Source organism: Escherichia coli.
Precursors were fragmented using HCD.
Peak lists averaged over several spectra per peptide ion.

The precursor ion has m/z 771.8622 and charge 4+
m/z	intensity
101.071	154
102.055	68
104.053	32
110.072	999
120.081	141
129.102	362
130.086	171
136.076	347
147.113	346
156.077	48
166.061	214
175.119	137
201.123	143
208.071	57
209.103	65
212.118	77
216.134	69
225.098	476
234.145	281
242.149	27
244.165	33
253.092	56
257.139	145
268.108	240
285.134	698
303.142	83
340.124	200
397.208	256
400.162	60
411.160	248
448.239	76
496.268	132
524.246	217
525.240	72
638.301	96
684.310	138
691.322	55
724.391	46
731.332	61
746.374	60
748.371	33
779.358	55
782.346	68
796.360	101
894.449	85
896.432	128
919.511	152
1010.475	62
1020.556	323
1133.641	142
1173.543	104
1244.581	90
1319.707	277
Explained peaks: 147.113 y1 +K | 234.145 y2 +S | 397.208 y3 +Y | 724.391 y6 +EVV | 896.432 y8 +GD | 1010.475 y9 +N | 1173.543 y10 +Y | 1244.581 y11 +A | 691.322 y12++ +H | 285.134 b2 +FH | 400.162 b3 +N[+0.9840] | 684.310 b6 +GNL | 894.449 b8 +PL | 129.102 y1-H2O | 130.086 y1-NH3 | 216.134 y2-H2O | 257.139 a2 | 209.103 HA internal | 225.098 HN[+0.9840]-CO internal | 242.149 QI internal | 253.092 HN[+0.9840] internal | 101.071 imm Q | 102.055 imm E | 104.053 imm M | 110.072 imm H | 120.081 imm F | 136.076 imm Y
Potential peptides:
* FHN[+0.9840]GNLPLHENGMQIHAYNGDEVVYSK (confidence 95%)
Intensity explained: 62% | Bond coverage: 13 of 26 | Protein's organism: Escherichia coli | Stretches of unproven order: F1-H2, G4-L6, P7-L8, H9-I15, G20-D21, E22-V24